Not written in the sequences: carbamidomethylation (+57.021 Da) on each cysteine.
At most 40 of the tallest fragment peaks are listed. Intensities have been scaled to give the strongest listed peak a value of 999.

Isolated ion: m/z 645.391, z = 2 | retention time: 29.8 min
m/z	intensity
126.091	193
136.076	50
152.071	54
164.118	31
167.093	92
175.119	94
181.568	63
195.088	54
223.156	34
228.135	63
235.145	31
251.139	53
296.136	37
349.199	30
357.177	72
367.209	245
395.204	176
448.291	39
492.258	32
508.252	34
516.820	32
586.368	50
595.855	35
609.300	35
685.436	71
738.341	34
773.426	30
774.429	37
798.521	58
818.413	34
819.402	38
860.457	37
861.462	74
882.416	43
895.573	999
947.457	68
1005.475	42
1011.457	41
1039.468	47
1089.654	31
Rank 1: VTGHPLVLK(ac)QR
Estimated confidence: 0.99
Formula: C58H100N18O15
Calculated mass: 1288.7616 Da
Matched intensity: 68%
Bond coverage: 8 of 10
Protein match: Rab GDP-dissociation inhibitor (GDI1, P39958)
Order not fixed by the main ion series: L8-Q10
Interpreted peaks: y7 at 895.573, a4 at 367.209, imm. K(ac)-NH3 at 126.091, b4 at 395.204, y1 at 175.119, internal GH-CO at 167.093, y5 at 685.436, y6 at 798.521, internal GH at 195.088, y4 at 586.368, y7 2+ at 448.291, internal TGH at 296.136, y10 2+ at 595.855, y8 2+ at 516.820, b5 at 492.258, y9 at 1089.654

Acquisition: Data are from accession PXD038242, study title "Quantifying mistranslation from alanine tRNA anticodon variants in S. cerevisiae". Sample species: Saccharomyces cerevisiae. Protein digestion was performed with trypsin. Fragmentation: HCD; instrument: Orbitrap Eclipse.